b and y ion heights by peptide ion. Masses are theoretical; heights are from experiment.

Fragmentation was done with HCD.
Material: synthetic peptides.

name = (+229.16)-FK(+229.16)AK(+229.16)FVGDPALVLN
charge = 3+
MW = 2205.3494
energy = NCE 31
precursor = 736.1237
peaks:
790.9920 | 100 "b8 2+"
931.5790 | 88 "b11 2+"
246.1448 | 56 "y2"
875.0370 | 56 "b10 2+"
981.1132 | 49 "b12 2+"
133.0608 | 37 "y1"
704.9678 | 7 "b6 2+"
345.2133 | 5 "y3"
581.8994 | 2 "b4 2+"
626.3872 | 2 "y6"
655.4336 | 2 "b5 2+"
733.4786 | 2 "b7 2+"
839.5184 | 2 "b9 2+"
1037.6553 | 2 "b13 2+"

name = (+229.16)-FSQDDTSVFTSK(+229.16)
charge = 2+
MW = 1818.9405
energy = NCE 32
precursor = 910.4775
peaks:
822.3831 | 100 "b5"
707.3562 | 78 "b4"
998.5720 | 76 "y7"
711.4238 | 70 "y4"
377.2386 | 59 "b1"
564.3555 | 54 "y3"
463.3078 | 52 "y2"
376.2757 | 50 "y1"
1113.5989 | 50 "y8"
1109.5312 | 39 "b8"
1443.7164 | 38 "y11"
1010.4628 | 36 "b7"
1256.5996 | 29 "b9"
1228.6259 | 26 "y9"
464.2707 | 25 "b2"
1444.6793 | 25 "b11"
897.5243 | 24 "y6"
592.3292 | 22 "b3"
1357.6473 | 22 "b10"
923.4308 | 19 "b6"
810.4922 | 17 "y5"
1356.6844 | 13 "y10"

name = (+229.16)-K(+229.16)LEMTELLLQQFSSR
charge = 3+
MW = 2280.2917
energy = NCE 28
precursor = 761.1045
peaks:
652.3884 | 100 "b7 2+"
595.8464 | 89 "b6 2+"
708.9305 | 83 "b8 2+"
415.2810 | 45 "b3 2+"
865.4526 | 41 "y7"
752.3686 | 36 "y6"
765.4725 | 25 "b9 2+"
978.5367 | 25 "y8"
480.8013 | 20 "b4 2+"
531.3251 | 20 "b5 2+"
624.3100 | 20 "y5"
829.5018 | 14 "b10 2+"
496.2514 | 13 "y4"
1091.6207 | 13 "y9"
175.1190 | 9 "y1"
294.2177 | 8 "b1 2+"
349.1830 | 8 "y3"
350.7597 | 8 "b2 2+"
893.5311 | 7 "b11 2+"
1220.6633 | 7 "y10"
1321.7111 | 7 "y11"
1452.7516 | 7 "y12"
262.1510 | 5 "y2"
1190.6855 | 5 "b6"
1303.7695 | 5 "b7"
1054.0973 | 4 "b14 2+"
1416.8536 | 4 "b8"
967.0653 | 3 "b12 2+"
376.6879 | 2 "y6 2+"
433.2299 | 2 "y7 2+"
587.4281 | 2 "b1"
960.5953 | 2 "b4"
1010.5813 | 2 "b13 2+"
1529.9377 | 2 "b9"
1581.7941 | 2 "y13"
1694.8782 | 2 "y14"
489.7720 | 1 "y8 2+"

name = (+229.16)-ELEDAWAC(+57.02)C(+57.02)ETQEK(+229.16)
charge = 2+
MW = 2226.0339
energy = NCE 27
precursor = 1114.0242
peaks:
716.3664 | 100 "b4"
787.4035 | 40 "b5"
376.2757 | 39 "y1"
973.4828 | 33 "b6"
1254.5656 | 28 "y8"
359.2128 | 27 "b1"
601.3395 | 27 "b3"
1044.5199 | 26 "b7"
1511.6820 | 25 "y10"
1183.5284 | 22 "y7"
472.2969 | 19 "b2"
734.4246 | 19 "y4"
505.3183 | 14 "y2"
633.3769 | 14 "y3"
1023.4978 | 14 "y6"
1440.6449 | 12 "y9"
863.4672 | 8 "y5"
1204.5505 | 7 "b8"
1626.7090 | 4 "y11"
1364.5813 | 3 "b9"
1594.6715 | 2 "b11"
1755.7516 | 2 "y12"
1868.8356 | 2 "y13"

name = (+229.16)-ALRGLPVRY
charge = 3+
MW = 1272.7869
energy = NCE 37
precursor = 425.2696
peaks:
534.3035 | 100 "y4"
370.7527 | 97 "b5 2+"
301.2073 | 37 "b1"
704.4090 | 37 "y6"
419.2790 | 36 "b6 2+"
468.8132 | 35 "b7 2+"
414.2914 | 30 "b2"
285.6999 | 27 "b3 2+"
314.2106 | 22 "b4 2+"
267.6554 | 18 "y4 2+"
437.2507 | 17 "y3"
647.3875 | 10 "y5"
338.1823 | 9 "y2"
182.0812 | 8 "y1"
487.3007 | 4 "y8 2+"
740.4980 | 4 "b5"

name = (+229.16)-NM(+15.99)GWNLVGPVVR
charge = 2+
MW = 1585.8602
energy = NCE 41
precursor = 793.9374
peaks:
175.1190 | 100 "y1"
344.2131 | 76 "b1"
1096.6262 | 61 "y10"
527.3300 | 47 "y5"
853.5254 | 29 "y8"
626.3984 | 26 "y6"
470.3085 | 22 "y4"
848.3922 | 22 "b5"
1039.6047 | 18 "y9"
739.4825 | 16 "y7"
274.1874 | 11 "y2"
961.4763 | 11 "b6"
491.2485 | 10 "b2"
548.2700 | 10 "b3"
1117.5662 | 7 "b8"
734.3493 | 5 "b4"

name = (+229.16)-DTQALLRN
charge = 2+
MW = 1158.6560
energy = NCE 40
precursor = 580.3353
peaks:
645.3405 | 100 "b4"
345.1971 | 61 "b1"
574.3034 | 58 "b3"
758.4246 | 55 "b5"
514.3085 | 46 "b7 2+"
815.4734 | 29 "y7"
446.2448 | 17 "b2"
133.0608 | 16 "y1"
871.5087 | 14 "b6"
289.1619 | 8 "y2"
714.4257 | 7 "y6"
586.3671 | 6 "y5"
402.2459 | 5 "y3"
515.3300 | 5 "y4"

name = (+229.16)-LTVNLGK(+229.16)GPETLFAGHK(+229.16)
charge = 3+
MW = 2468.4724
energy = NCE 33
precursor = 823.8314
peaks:
376.2757 | 100 "y1"
343.2543 | 67 "b1"
570.3561 | 59 "y3"
788.4617 | 47 "y5"
657.4133 | 46 "b4"
641.3932 | 44 "y4"
444.3019 | 43 "b2"
784.9742 | 36 "b11 2+"
1285.7102 | 35 "y10"
513.3347 | 34 "y2"
734.4504 | 34 "b10 2+"
827.5188 | 31 "b6"
841.5163 | 31 "b12 2+"
592.8920 | 29 "b7 2+"
1002.5934 | 27 "y7"
915.0505 | 24 "b13 2+"
1064.1200 | 23 "y16 2+"
543.3704 | 22 "b3"
770.4974 | 22 "b5"
850.4984 | 21 "y12 2+"
901.5457 | 21 "y6"
964.0619 | 20 "y14 2+"
621.4027 | 19 "b8 2+"
1228.6887 | 19 "y9"
950.5690 | 18 "b14 2+"
979.0798 | 17 "b15 2+"
907.0405 | 13 "y13 2+"
1013.5961 | 11 "y15 2+"
821.9877 | 8 "y11 2+"
1047.6093 | 7 "b16 2+"
257.1710 | 6 "y2 2+"
1184.7767 | 6 "b7"
1241.7982 | 5 "b8"
1467.8936 | 5 "b10"
285.6817 | 4 "y3 2+"
321.2003 | 4 "y4 2+"
394.7345 | 2 "y5 2+"
614.8480 | 2 "y9 2+"

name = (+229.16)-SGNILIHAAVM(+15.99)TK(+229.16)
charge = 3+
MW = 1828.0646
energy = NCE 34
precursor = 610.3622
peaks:
482.7925 | 100 "b7 2+"
827.5188 | 88 "b6"
518.3110 | 82 "b8 2+"
714.4348 | 78 "b5"
553.8296 | 72 "b9 2+"
601.3507 | 53 "b4"
477.3234 | 32 "y2"
794.4644 | 30 "y5"
624.3588 | 29 "y3"
501.7838 | 27 "y7 2+"
376.2757 | 24 "y1"
603.3638 | 21 "b10 2+"
865.5015 | 20 "y6"
723.4272 | 19 "y4"
488.2666 | 16 "b3"
676.8815 | 6 "b11 2+"
1002.5604 | 5 "y7"
558.3259 | 4 "y8 2+"
362.2173 | 3 "y4 2+"
728.4314 | 3 "y11 2+"
964.5778 | 3 "b7"
312.6830 | 2 "y3 2+"
317.2022 | 2 "b1"

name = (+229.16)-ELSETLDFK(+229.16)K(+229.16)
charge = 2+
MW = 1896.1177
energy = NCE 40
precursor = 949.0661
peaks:
359.2128 | 100 "b1"
880.6021 | 70 "y3"
1017.5302 | 62 "b7"
376.2757 | 44 "y1"
472.2969 | 37 "b2"
688.3715 | 37 "b4"
789.4192 | 29 "b5"
559.3289 | 28 "b3"
733.5336 | 25 "y2"
995.6290 | 22 "y4"
1209.7607 | 15 "y6"
761.4319 | 13 "b9 2+"
1425.8353 | 12 "y8"
1108.7130 | 11 "y5"
1164.5986 | 11 "b8"
902.5032 | 10 "b6"
1538.9194 | 8 "y9"
769.9633 | 6 "y9 2+"
1338.8033 | 6 "y7"
1521.8564 | 5 "b9"
605.3840 | 3 "y6 2+"
713.4213 | 3 "y8 2+"
554.8602 | 2 "y5 2+"

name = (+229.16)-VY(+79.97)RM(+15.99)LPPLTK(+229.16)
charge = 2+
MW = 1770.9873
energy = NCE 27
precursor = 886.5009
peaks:
784.5130 | 100 "y5"
376.2757 | 45 "y1"
988.4888 | 43 "b5"
477.3234 | 34 "y2"
687.4603 | 14 "y4"
329.2386 | 10 "b1"
897.5970 | 10 "y6"
875.4048 | 9 "b4"
728.3694 | 7 "b3"
1085.5416 | 5 "b6"
648.3428 | 3 "b8 2+"
698.8667 | 3 "b9 2+"
572.2683 | 2 "b2"
590.4075 | 2 "y3"
722.3853 | 2 "y9 2+"

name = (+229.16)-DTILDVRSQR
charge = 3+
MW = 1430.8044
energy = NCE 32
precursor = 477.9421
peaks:
323.1932 | 100 "y5 2+"
787.4399 | 37 "b5"
559.3289 | 9 "b3"
446.2448 | 6 "b2"
175.1190 | 5 "y1"
390.2096 | 4 "y3"
345.1971 | 3 "b1"
544.3146 | 3 "y9 2+"
672.4130 | 3 "b4"
629.3536 | 2 "b9 2+"

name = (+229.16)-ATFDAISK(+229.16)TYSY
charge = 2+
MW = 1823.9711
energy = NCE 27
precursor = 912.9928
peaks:
664.3503 | 100 "b4"
778.9399 | 96 "b10 2+"
1161.6353 | 89 "y8"
822.4559 | 83 "b11 2+"
697.4082 | 47 "b9 2+"
977.5141 | 37 "y6"
646.8843 | 34 "b8 2+"
848.4716 | 33 "b6"
1524.7783 | 29 "y11"
735.3875 | 21 "b5"
301.2073 | 20 "b1"
1276.6622 | 18 "y9"
402.2550 | 17 "b2"
890.4821 | 17 "y5"
1423.7307 | 17 "y10"
1090.5981 | 15 "y7"
549.3234 | 9 "b3"
935.5035 | 8 "b7"
269.1132 | 4 "y2"

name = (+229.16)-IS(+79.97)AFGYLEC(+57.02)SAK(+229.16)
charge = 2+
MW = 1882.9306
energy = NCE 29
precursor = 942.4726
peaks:
343.2543 | 100 "b1"
1156.5870 | 89 "y8"
376.2757 | 79 "y1"
694.3755 | 72 "y4"
1374.6925 | 71 "y10"
936.5022 | 59 "y6"
1303.6554 | 56 "y9"
823.4181 | 54 "y5"
728.3582 | 53 "b4"
510.2526 | 46 "b2"
1099.5656 | 33 "y7"
447.3128 | 31 "y2"
534.3448 | 29 "y3"
581.2897 | 27 "b3"
948.4429 | 21 "b6"
1190.5696 | 20 "b8"
785.3796 | 18 "b5"
1061.5270 | 15 "b7"
1541.6909 | 12 "y11"